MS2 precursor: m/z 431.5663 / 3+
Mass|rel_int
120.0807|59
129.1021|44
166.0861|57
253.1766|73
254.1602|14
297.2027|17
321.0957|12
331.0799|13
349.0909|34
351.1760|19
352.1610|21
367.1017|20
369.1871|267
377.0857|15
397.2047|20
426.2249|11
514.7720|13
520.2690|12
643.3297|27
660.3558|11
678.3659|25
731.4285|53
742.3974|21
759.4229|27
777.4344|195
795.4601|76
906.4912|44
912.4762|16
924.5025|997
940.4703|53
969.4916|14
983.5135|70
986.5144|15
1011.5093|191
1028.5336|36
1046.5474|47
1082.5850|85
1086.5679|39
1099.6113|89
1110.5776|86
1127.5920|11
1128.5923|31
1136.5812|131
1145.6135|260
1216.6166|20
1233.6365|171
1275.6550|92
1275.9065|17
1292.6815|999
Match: RPDERRFAVF
Confidence: almost certain, 99%
Mods: none; Chemical formula: C58H89N19O15; Calculated monoisotopic mass: 1291.6786 Da; Precursor error: -1.1 ppm; Share of listed intensity explained: 66%; Bonds covered: 6 of 9; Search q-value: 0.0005; Organism: Homo sapiens
Ions assigned: 166.0861 is y1 | 795.4601 is y6 | 924.5025 is y7 | 520.2690 is y8++ | 1136.5812 is y9 | 254.1602 is b2 | 369.1871 is b3 | 1028.5336 is b8 | 514.7720 is b8++ | 906.4912 is y7-H2O | 351.1760 is b3-H2O | 352.1610 is b3-NH3 | 397.2047 is b6-NH3++ | 940.4703 is b7-NH3 | 1011.5093 is b8-NH3 | 1110.5776 is b9-NH3 | 1292.6815 is parent | 120.0807 is imm. F

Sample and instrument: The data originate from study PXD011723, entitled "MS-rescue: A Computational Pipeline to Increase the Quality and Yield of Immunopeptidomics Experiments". The sample was prepared from Homo sapiens. A protease was not used on the sample before the peptides were measured. Instrument used: Orbitrap Fusion Lumos.